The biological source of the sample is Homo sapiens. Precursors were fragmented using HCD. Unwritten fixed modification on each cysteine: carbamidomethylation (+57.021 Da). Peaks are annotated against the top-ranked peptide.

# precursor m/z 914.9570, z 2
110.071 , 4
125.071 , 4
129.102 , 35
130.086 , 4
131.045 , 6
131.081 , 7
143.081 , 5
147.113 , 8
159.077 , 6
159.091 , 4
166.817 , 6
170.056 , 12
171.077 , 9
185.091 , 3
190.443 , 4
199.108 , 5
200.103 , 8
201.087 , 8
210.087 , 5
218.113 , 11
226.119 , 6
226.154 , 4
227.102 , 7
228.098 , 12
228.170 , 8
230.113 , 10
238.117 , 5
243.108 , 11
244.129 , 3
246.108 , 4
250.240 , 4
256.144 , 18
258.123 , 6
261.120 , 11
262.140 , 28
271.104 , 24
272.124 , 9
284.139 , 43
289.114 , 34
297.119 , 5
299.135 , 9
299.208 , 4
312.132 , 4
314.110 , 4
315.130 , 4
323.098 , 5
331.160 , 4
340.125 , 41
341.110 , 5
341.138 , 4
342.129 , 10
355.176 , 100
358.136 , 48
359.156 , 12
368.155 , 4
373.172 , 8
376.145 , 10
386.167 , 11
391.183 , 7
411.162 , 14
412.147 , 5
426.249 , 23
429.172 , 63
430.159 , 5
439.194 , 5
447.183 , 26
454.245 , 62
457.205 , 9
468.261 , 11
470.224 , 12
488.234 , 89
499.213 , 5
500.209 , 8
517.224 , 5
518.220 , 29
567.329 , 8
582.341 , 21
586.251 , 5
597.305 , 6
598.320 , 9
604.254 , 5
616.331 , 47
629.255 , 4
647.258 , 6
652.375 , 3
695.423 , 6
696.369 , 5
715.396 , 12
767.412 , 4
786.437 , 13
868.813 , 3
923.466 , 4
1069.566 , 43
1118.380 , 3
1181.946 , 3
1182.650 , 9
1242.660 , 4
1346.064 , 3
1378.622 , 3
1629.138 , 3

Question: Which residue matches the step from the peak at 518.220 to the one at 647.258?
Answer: Gap of 129.038 observed, consistent with residue mass 129.043 for glutamate (E).

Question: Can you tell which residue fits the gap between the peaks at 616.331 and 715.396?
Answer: A difference of 99.065 is observed; it matches valine (V), residue mass 99.068.

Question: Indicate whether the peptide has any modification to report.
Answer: Yes. What should be reported: carbamylation on the N-terminus.

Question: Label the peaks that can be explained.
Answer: y1 +K = 147.113 | y2 +D = 262.140 | y3 +E = 391.183 | y4 +P = 488.234 | y5 +K = 616.331 | y6 +V = 715.396 | y7 +A = 786.437 | y9 +PW = 1069.566 | y10 +L = 1182.650 | b1 +[Carbamyl]-S = 131.045 | b3 +GT = 289.114 | b4 +S = 376.145 | b5 +A = 447.183 | b6 +A = 518.220 | b7 +E = 647.258 | y1-H2O = 129.102 | y1-NH3 = 130.086 | y2-H2O = 244.129 | y3-H2O = 373.172 | y4-H2O = 470.224 | y5-H2O = 598.320 | b2-H2O = 170.056 | b3-H2O = 271.104 | b4-H2O = 358.136 | b5-H2O = 429.172 | b6-H2O = 500.209 | b7-H2O = 629.255 | a3 = 261.120 | internal-GT-CO = 131.081 | internal-AA = 143.081 | internal-GT = 159.077 | internal-PE-CO = 199.108 | internal-AE = 201.087 | internal-KP = 226.154 | internal-PE = 227.102 | internal-GTS-H2O = 228.098 | internal-VK = 228.170 | internal-SAA = 230.113 | internal-GTS = 246.108 | internal-PW-CO = 256.144 | internal-WA = 258.123 | internal-AAE = 272.124 | internal-PW = 284.139 | internal-AVK = 299.208 | internal-TSAA = 331.160 | internal-PED = 342.129 | internal-PWA = 355.176 | internal-SAAE = 359.156 | internal-PWAV = 454.245 | internal-LPWA = 468.261 | internal-PWAVK = 582.341 | Imm-W = 159.091

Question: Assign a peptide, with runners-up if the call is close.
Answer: [Carbamyl]-SGTSAAELPWAVKPEDK
Reliability: near certain, 99%